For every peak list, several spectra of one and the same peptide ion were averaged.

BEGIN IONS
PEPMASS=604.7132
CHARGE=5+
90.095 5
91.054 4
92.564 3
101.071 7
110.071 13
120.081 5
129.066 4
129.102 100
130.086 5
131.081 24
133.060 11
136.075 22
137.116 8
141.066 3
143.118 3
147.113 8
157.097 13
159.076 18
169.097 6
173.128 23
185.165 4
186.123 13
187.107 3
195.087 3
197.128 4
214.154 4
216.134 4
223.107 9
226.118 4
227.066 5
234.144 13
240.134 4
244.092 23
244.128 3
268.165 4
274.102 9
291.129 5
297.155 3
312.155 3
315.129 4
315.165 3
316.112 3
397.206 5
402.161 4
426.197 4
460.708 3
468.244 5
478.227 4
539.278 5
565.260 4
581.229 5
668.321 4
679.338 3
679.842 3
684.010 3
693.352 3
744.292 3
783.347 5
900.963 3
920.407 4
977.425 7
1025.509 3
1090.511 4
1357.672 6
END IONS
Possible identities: {"GVSADQISIVSYGKEKPAVLGHDEAAYSK": 0.99}
Modified residues: none | Calculated monoisotopic mass: 3018.5298 Da | Matched intensity: 75% | Bond coverage: 15 of 28 | Organism: Escherichia coli
Assigned peaks: {"101.071": "Imm-Q", "110.071": "Imm-H", "129.102": "a2", "130.086": "y1-NH3", "131.081": "int. SA-CO", "136.075": "Imm-Y", "141.066": "int. SA-H2O", "147.113": "y1", "157.097": "b2", "159.076": "int. SA", "169.097": "int. PA", "186.123": "int. GK", "187.107": "int. VS", "195.087": "int. GH", "216.134": "a3", "226.118": "b3-H2O", "234.144": "y2", "244.092": "int. DQ", "244.128": "b3", "268.165": "int. PAV", "274.102": "int. SAD", "297.155": "b4-H2O", "315.129": "int. ADQ", "315.165": "b4", "316.112": "int. DEA", "397.206": "y3", "402.161": "int. SADQ", "460.708": "y8++", "468.244": "y4", "478.227": "int. YGKE", "539.278": "y5", "668.321": "y6", "679.338": "y13++", "679.842": "y13++ isotope", "684.010": "y19+++", "783.347": "y7", "920.407": "y8", "977.425": "y9", "1025.509": "y19++", "1090.511": "y10", "1357.672": "y13"}

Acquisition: Organism: Escherichia coli. Fragmentation by HCD.